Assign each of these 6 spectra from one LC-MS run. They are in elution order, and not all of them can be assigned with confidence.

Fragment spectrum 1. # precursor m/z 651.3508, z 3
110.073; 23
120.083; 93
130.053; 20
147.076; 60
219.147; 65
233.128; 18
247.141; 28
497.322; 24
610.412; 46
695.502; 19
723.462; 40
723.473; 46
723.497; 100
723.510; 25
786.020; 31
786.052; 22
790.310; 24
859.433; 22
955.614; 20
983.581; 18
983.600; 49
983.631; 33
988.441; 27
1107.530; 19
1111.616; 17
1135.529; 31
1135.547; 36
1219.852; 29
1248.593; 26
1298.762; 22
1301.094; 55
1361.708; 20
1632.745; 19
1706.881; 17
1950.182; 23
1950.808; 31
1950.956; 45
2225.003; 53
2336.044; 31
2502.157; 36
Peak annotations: b6 = 723.497, imm F = 120.083, y1 = 147.076, b8 = 983.600, b5 = 610.412, b4 = 497.322, b11 = 1298.762, a8 = 955.614, y1-NH3 = 130.053, a6 = 695.502, b14 = 1706.881
Candidate: IRNLILPYISDM[Oxidation]NFVQ 90%
Molecular formula: C89H142N22O25S
Calculated mass: 1951.0237 Da

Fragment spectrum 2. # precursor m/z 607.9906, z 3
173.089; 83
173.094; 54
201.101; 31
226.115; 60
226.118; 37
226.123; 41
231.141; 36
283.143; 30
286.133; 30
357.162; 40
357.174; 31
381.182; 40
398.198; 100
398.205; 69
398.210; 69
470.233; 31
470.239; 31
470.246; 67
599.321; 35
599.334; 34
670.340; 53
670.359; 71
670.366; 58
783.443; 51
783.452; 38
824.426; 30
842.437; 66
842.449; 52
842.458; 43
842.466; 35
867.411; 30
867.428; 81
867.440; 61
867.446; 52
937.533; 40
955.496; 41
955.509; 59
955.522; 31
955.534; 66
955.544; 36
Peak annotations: y4 = 398.205, internal PMGAL = 470.246, b9 = 955.534, y9 = 867.440, internal PLLM[Oxidation]QA = 670.366, b2 = 173.094, b8 = 842.449, y4-NH3 = 381.182, b9-H2O = 937.533, internal PMGA = 357.162, internal PLLM[Oxidation]Q = 599.321, y3-H2O = 283.143
Candidate: ATPLLM[Oxidation]QALPMGALPQGP 60%

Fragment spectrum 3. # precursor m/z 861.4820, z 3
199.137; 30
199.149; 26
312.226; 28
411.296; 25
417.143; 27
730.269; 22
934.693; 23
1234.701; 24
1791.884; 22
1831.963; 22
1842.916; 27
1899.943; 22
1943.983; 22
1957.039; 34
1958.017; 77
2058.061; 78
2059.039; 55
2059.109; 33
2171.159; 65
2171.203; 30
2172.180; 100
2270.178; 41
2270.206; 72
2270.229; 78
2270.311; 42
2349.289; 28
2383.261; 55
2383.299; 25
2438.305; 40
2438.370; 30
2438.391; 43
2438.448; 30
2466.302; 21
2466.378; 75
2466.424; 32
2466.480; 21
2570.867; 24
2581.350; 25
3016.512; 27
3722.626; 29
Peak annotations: b20 = 2172.180, y18 = 1958.017, y19 = 2059.039, b3 = 312.226, b2 = 199.149, b4 = 411.296, b18-NH3 = 1899.943, y23-NH3 = 2466.302
Candidate: VVIVLTGWRPGSGFTNTMRVVPVP 90%
Molecular formula: C119H192N32O30S
Calculated mass: 2581.4203 Da

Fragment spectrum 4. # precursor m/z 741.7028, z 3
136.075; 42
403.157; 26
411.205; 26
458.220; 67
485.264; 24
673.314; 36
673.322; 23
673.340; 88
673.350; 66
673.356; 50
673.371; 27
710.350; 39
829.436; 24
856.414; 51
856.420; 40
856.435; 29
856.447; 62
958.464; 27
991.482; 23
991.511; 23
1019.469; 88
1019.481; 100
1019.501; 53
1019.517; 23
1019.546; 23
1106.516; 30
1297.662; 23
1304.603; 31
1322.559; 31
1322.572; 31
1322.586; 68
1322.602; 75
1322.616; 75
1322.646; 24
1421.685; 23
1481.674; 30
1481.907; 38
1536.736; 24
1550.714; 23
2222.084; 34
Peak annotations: b8 = 1019.481, b11 = 1322.602, b4 = 458.220, imm Y = 136.075, b7 = 856.420, b11-H2O = 1304.603, y14 = 1481.674, b9 = 1106.516, y7 = 673.371, b13 = 1550.714, b12 = 1421.685, a8 = 991.482
Candidate: [Acetyl]-SSQIRQNYSTDVEAAVNSLV 90%
Molecular formula: C93H151N27O36
Calculated mass: 2222.0815 Da

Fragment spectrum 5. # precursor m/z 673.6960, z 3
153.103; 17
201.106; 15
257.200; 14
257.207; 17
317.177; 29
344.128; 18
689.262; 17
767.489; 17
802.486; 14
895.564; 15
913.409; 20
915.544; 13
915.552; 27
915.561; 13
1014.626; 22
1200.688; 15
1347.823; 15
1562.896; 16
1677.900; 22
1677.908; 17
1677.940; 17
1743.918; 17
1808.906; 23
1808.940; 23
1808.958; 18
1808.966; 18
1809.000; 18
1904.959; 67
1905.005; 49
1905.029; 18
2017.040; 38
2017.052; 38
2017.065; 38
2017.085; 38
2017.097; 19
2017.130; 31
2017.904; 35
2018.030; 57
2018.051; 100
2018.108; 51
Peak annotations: y15 = 1808.940, y14 = 1677.900, y9 = 1014.626, y13 = 1562.896, y11 = 1347.823, y10 = 1200.688, y7 = 802.486, y8 = 915.561
Candidate: LPMDTNFWVLLRDGIKT 90%
Molecular formula: C93H147N23O25S
Calculated mass: 2018.0659 Da

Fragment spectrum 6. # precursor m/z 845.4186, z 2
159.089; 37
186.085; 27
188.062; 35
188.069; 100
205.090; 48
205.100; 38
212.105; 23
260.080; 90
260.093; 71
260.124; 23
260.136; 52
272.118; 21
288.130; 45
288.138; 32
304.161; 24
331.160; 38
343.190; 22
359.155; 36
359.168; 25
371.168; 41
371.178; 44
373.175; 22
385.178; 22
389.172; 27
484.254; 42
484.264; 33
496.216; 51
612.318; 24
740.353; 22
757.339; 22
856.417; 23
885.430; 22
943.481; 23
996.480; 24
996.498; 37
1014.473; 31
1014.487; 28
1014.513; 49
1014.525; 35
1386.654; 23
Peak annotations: internal SGD = 260.093, a2 = 260.136, b10 = 1014.513, b4-H2O = 484.254, b3-H2O = 371.168, y1 = 205.100, imm W = 159.089, b10-H2O = 996.498, internal SGDV = 359.155, b2 = 288.138, b3 = 389.172, y2 = 304.161, b5-H2O = 612.318, b9 = 943.481, b14 = 1386.654, b7-H2O = 740.353, internal LSGD = 373.175
Candidate: TWTIQGAANALSGDVW 85%
Molecular formula: C76H112N20O24
Calculated mass: 1688.8158 Da

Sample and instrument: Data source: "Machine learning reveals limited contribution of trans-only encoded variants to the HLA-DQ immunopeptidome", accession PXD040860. The analysed material came from Homo sapiens. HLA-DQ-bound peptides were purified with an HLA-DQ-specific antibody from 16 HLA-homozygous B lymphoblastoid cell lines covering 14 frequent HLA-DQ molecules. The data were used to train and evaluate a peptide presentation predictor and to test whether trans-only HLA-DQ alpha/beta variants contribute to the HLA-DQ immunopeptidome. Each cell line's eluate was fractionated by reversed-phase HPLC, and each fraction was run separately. Sample conditions: run type: fraction series; strain: IHW09013; material: HLA-homozygous B lymphoblastoid cells; medium: RPMI with 15% fetal bovine serum and sodium pyruvate; extract: HLA-DQ-bound peptides (SPVL3 antibody affinity eluate); fraction: RP-HPLC fraction 27. Protease: none. Instrument of acquisition: TripleTOF 5600.